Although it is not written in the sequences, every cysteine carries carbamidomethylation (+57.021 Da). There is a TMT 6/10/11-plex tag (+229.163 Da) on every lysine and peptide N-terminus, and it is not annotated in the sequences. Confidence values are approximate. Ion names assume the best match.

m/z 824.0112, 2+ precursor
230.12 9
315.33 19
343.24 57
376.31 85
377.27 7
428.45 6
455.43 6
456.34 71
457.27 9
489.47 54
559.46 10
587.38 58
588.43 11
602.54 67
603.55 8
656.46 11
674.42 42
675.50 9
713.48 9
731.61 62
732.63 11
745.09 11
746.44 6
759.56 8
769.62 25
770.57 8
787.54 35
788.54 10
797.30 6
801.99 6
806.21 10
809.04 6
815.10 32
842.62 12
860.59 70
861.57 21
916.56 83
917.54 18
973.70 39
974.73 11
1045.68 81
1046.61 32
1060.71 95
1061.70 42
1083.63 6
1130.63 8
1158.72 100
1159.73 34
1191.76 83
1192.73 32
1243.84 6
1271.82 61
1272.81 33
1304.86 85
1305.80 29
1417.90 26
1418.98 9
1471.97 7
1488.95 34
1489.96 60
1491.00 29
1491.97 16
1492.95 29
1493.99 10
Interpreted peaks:
ion	m/z
y1	376.31
y2	489.47
y3	602.54
y4	731.61
y5	860.59
y6	973.70
y7	1060.71
y8	1191.76
y9	1304.86
b1	343.24
b2	456.34
b3	587.38
b4	674.42
b5	787.54
b6	916.56
b7	1045.68
b8	1158.72
b9	1271.82
y4-H2O	713.48
y5-H2O	842.62
b4-H2O	656.46
b5-H2O	769.62
a1	315.33
a2	428.45
a3	559.46
a5	759.56
a9	1243.84
parent-H2O^2	815.10
y1 13C	377.27
b2 13C	457.27
b3 13C	588.43
y3 13C	603.55
b4 13C	675.50
y4 13C	732.63
b5 13C	788.54
y5 13C	861.57
b6 13C	917.54
y6 13C	974.73
b7 13C	1046.61
y7 13C	1061.70
b8 13C	1159.73
y8 13C	1192.73
b9 13C	1272.81
y9 13C	1305.80
Best hit: LLMSLEELIK
Match confidence: almost certain
Mods: only the fixed ones
Error: -0.9 ppm
Cleavages seen: 9 of 9
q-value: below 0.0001
Protein's organism: Homo sapiens

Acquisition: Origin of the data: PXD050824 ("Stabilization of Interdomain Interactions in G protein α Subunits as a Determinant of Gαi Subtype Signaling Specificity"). Organism of origin: Homo sapiens. The protease here was trypsin. The measurements used Orbitrap Fusion as the mass spectrometer and CID for fragmentation. Fragment m/z values are accurate only to about 0.5.